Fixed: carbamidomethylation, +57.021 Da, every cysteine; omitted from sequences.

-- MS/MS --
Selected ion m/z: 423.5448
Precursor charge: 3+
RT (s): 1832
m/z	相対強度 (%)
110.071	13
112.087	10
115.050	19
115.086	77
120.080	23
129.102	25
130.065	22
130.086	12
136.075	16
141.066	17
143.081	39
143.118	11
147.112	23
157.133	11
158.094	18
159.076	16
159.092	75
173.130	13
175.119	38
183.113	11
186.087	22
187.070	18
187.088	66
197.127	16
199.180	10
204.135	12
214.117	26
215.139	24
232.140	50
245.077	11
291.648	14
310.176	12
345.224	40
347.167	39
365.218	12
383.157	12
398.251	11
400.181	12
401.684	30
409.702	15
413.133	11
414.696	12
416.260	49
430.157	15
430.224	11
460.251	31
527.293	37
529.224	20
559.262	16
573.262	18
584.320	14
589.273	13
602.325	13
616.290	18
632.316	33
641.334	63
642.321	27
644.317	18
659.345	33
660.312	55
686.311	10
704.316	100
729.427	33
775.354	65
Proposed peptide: none found

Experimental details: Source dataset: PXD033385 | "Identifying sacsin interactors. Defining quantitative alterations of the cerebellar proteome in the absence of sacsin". Species in the dataset: Homo sapiens and Mus musculus. Sample conditions: strain: C57BL/6; material: cerebellum; genotype: wild type; extract: whole tissue lysate (8 M urea); method: Orbitrap Exploris 480. Digestion enzyme: trypsin. Fragmentation used: HCD.